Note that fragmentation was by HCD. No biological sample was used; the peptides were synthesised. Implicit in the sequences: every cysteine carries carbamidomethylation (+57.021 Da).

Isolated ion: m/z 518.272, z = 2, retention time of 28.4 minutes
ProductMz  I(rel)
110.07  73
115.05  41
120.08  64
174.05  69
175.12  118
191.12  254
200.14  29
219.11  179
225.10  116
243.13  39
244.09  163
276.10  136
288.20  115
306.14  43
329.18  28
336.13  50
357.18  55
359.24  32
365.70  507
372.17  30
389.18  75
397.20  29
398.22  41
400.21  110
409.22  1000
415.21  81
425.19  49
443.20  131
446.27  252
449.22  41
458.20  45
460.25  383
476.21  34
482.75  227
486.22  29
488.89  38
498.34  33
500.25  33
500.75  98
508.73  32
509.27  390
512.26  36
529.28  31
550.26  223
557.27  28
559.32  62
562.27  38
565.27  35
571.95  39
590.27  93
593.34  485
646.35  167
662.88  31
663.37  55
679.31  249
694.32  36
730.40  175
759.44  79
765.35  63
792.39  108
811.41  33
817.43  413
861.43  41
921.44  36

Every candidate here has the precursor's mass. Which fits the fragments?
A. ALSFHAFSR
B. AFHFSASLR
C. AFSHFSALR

C = AFSHFSALR. Matched b and y ion counts: 4 for A, 9 for B and 15 for C.

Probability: 0.99
Ion assignments: 175.12 is y1, 288.20 is y2, 359.24 is y3, 446.27 is y4, 593.34 is y5, 730.40 is y6, 365.70 is y6 2+, 817.43 is y7, 409.22 is y7 2+, 482.75 is y8 2+, 219.11 is b2, 306.14 is b3, 443.20 is b4, 590.27 is b5, 861.43 is b8, 400.21 is y7-H2O 2+, 425.19 is b4-H2O, 191.12 is a2, 415.21 is a4, 562.27 is a5, 509.27 is precursor-H2O 2+, 225.10 is int SH, 372.17 is int FSH, 110.07 is immonium H, 120.08 is immonium F